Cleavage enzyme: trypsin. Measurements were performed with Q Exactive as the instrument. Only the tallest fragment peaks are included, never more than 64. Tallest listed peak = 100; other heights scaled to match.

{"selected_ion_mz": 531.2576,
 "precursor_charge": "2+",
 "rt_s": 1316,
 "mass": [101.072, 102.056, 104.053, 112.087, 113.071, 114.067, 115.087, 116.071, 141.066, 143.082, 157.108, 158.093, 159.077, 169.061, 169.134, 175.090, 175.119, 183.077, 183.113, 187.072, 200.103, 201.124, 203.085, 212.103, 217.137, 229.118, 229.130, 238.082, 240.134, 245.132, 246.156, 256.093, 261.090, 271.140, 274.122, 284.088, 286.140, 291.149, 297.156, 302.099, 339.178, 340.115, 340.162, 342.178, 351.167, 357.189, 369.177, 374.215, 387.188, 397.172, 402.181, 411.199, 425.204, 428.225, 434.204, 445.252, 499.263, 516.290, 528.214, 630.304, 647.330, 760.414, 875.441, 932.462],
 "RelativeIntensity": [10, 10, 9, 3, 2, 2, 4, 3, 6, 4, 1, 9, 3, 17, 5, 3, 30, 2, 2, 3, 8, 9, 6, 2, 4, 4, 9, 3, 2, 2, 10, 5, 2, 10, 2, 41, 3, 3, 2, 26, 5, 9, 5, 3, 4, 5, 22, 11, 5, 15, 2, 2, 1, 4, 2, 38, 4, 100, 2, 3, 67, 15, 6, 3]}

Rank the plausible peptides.
* EGDLMAAQAR, 0.99

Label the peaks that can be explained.
101.072	imm Q
102.056	a1
104.053	imm M
112.087	imm R-NH3
115.087	int(AA-CO)
143.082	int(AA)
157.108	y1-H2O
158.093	y1-NH3
159.077	a2
169.061	b2-H2O
175.090	int(MA-CO)
175.119	y1
187.072	b2
200.103	int(AQ)
201.124	int(DL-CO)
203.085	int(MA)
217.137	int(LM-CO)
229.118	int(DL)
229.130	y2-NH3
245.132	int(LM)
246.156	y2
271.140	int(AAQ)
274.122	int(MAA)
284.088	b3-H2O
286.140	int(GDL)
302.099	b3
342.178	int(AAQA)
357.189	y3-NH3
374.215	y3
397.172	b4-H2O
402.181	int(MAAQ)
428.225	y4-NH3
445.252	y4
499.263	y5-NH3
516.290	y5
528.214	b5-H2O
630.304	y6-NH3
647.330	y6
760.414	y7
875.441	y8
932.462	y9

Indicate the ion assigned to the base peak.
That peak, m/z 516.290, is y5: the last 5 residues (AAQAR), charge 1+.

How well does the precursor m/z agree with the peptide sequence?
The calculated m/z is 531.2558, so the error is +3.3 ppm.